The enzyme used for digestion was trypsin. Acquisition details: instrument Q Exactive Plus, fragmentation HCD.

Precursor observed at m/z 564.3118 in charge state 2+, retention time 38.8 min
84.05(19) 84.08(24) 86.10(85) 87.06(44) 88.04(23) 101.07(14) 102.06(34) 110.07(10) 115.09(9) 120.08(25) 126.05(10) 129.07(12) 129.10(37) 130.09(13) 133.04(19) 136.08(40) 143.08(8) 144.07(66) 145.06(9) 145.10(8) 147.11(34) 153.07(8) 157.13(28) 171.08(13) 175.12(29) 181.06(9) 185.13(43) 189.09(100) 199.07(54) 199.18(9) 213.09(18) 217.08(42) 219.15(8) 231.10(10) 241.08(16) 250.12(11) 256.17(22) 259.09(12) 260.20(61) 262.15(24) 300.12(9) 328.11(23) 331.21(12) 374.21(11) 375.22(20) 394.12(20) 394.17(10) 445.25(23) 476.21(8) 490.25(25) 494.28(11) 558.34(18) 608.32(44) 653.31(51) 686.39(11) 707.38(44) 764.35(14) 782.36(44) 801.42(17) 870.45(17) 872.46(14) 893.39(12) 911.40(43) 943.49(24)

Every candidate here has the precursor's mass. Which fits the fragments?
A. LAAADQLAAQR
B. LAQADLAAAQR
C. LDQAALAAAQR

LAAADQLAAQR (A). Matched b and y ions stand at 10 for A, 5 for B and 3 for C.

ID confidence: very high
Peak identities: immonium L/I = 86.10 | b2 = 185.13 | y1 = 175.12 | a2 = 157.13 | y9 = 943.49 | y4 = 445.25 | immonium D = 88.04 | b3 = 256.17 | immonium Q-NH3 = 84.05 | y5 = 558.34 | y7 = 801.42 | immonium Q = 101.07 | y8 = 872.46 | y3 = 374.21 | y6 = 686.39